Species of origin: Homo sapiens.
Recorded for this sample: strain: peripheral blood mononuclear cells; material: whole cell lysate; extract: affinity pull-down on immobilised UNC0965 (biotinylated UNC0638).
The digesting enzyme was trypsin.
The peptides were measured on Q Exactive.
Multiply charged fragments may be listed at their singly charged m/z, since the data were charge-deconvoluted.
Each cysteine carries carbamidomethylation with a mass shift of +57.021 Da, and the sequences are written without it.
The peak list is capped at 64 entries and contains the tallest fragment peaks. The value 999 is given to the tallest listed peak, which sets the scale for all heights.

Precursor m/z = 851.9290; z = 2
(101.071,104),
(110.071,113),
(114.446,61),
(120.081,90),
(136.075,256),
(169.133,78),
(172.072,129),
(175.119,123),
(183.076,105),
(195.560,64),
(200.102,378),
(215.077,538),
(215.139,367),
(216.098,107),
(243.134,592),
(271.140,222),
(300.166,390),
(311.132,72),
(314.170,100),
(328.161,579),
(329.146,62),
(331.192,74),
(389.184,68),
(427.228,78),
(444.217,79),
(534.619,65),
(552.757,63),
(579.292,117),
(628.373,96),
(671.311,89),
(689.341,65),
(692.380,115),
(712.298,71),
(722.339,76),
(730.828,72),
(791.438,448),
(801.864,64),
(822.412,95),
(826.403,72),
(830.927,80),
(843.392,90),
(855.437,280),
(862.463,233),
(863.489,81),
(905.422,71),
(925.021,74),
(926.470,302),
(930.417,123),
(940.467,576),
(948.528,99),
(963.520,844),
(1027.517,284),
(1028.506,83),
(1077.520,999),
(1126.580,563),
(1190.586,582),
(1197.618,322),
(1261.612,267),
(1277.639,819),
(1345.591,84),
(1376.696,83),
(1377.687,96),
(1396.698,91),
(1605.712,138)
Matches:
1. LEAQAYTAYLSGM[Oxidation]LR | high
Modifications: oxidation on M13; Molecular formula: C75H119N19O24S; Calculated mass: 1701.8396 Da; Precursor error: +2.3 ppm; Backbone bonds with an ion: 10 of 14; Protein: Signal recognition particle subunit SRP68 (SRP68, Q9UHB9); Protein positions: 184-198; Observed mass: 1701.843 Da; Residues whose order the peaks leave open: L1-E2, S11-L14
Explained peaks: 175.119: y1, 579.292: y5, 692.380: y6, 855.437: y7, 926.470: y8, 1027.517: y9, 1190.586: y10, 1261.612: y11, 243.134: b2, 314.170: b3, 628.373: y6-CH4SO, 791.438: y7-CH4SO, 963.520: y9-CH4SO, 1126.580: y10-CH4SO, 1197.618: y11-CH4SO, 215.139: a2, 271.140: AQA internal, 311.132: EAQ-H2O internal, 329.146: EAQ internal, 101.071: imm Q, 136.075: imm Y